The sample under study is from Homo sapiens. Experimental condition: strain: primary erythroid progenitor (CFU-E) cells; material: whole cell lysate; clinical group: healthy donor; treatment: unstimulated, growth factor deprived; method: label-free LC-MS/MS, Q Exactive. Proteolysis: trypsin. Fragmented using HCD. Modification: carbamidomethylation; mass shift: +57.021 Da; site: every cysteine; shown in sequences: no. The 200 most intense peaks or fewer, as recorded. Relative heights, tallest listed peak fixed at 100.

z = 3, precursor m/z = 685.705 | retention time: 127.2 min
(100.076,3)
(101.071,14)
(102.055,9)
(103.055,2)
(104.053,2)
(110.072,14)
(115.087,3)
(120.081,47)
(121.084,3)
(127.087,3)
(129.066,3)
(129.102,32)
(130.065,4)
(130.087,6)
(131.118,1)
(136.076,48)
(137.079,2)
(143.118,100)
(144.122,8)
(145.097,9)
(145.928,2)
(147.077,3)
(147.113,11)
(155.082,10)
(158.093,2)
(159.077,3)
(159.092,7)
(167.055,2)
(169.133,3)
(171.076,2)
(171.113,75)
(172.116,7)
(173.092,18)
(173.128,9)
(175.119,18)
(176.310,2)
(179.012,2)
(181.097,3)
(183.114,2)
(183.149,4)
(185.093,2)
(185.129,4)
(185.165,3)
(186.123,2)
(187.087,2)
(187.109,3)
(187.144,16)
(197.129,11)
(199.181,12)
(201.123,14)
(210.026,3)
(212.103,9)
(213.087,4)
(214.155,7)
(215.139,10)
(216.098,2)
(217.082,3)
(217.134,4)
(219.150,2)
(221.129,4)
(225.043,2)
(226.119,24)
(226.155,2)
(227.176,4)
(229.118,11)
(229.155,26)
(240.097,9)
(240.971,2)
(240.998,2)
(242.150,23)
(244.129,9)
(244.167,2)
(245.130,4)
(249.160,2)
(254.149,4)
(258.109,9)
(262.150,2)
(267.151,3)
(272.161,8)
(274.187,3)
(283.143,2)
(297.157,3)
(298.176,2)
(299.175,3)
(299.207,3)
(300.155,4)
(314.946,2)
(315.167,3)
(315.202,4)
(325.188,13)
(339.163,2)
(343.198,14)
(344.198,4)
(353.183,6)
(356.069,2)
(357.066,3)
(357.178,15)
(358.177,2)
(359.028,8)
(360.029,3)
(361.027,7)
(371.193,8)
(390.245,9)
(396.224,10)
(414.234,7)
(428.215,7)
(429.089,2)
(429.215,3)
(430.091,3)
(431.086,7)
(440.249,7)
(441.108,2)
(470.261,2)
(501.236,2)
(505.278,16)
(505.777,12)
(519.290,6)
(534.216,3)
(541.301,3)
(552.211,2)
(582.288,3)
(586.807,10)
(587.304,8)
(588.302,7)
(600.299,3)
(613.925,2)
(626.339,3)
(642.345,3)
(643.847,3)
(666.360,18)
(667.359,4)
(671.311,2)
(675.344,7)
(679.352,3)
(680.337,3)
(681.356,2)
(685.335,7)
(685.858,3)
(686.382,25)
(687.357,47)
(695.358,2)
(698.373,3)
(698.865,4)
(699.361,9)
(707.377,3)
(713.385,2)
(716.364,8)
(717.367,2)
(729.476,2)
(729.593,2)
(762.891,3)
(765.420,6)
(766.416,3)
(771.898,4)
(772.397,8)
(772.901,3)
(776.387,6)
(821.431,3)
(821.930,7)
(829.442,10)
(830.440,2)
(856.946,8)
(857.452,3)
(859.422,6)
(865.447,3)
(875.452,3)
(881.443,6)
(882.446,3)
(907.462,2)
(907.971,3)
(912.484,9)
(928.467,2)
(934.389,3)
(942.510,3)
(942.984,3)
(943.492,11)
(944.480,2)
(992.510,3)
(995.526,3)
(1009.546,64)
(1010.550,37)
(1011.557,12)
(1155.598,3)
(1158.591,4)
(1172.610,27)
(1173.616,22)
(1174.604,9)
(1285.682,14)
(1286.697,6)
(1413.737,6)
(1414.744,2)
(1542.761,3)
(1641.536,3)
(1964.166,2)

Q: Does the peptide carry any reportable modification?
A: Nope.

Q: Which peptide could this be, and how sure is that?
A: AVATAVEQIYPFVFESRK
Probability: 99%
Other contenders: none found

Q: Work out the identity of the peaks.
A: 101.071 immonium Q | 102.055 immonium E | 120.081 immonium F | 121.084 immonium F isotope | 129.102 y1-H2O | 130.087 y1-NH3 | 136.076 immonium Y | 137.079 immonium Y isotope | 143.118 a2 | 144.122 a2 isotope | 145.097 int. AT-CO | 147.113 y1 | 155.082 int. AT-H2O | 171.113 b2 | 172.116 b2 isotope | 173.092 int. AT | 201.123 int. VE-CO | 214.155 a3 | 217.082 int. ES | 217.134 int. PF-CO | 226.119 int. ATA-H2O | 229.118 int. VE | 240.097 int. EQ-H2O | 242.150 b3 | 244.129 int. ATA | 245.130 int. PF | 254.149 int. VAT-H2O | 258.109 int. EQ | 272.161 int. VAT | 300.155 int. AVE | 315.202 a4 | 325.188 b4-H2O | 339.163 int. VEQ-H2O | 343.198 b4 | 344.198 int. PFV | 353.183 int. EQI-H2O | 357.178 int. VEQ | 371.193 int. EQI | 390.245 y3 | 396.224 b5-H2O | 414.234 b5 | 428.215 int. AVEQ | 429.215 int. AVEQ isotope | 470.261 int. VEQI | 505.278 y8^2+ | 505.777 y8^2+ isotope | 519.290 y4 | 586.807 y9^2+ | 587.304 y9^2+ isotope | 642.345 b7 | 666.360 y5 | 667.359 y5 isotope | 698.373 y11-H2O^2+ | 698.865 y11-NH3^2+ | 707.377 y11^2+ | 762.891 y12-H2O^2+ | 765.420 y6 | 771.898 y12^2+ | 821.431 y13^2+ | 856.946 y14^2+ | 857.452 y14^2+ isotope | 907.462 y15^2+ | 907.971 y15^2+ isotope | 912.484 y7 | 942.984 y16^2+ | 992.510 y8-NH3 | 1009.546 y8 | 1010.550 y8 isotope | 1011.557 y8 2nd isotope | 1155.598 y9-NH3 | 1172.610 y9 | 1173.616 y9 isotope | 1285.682 y10 | 1413.737 y11 | 1414.744 y11 isotope | 1542.761 y12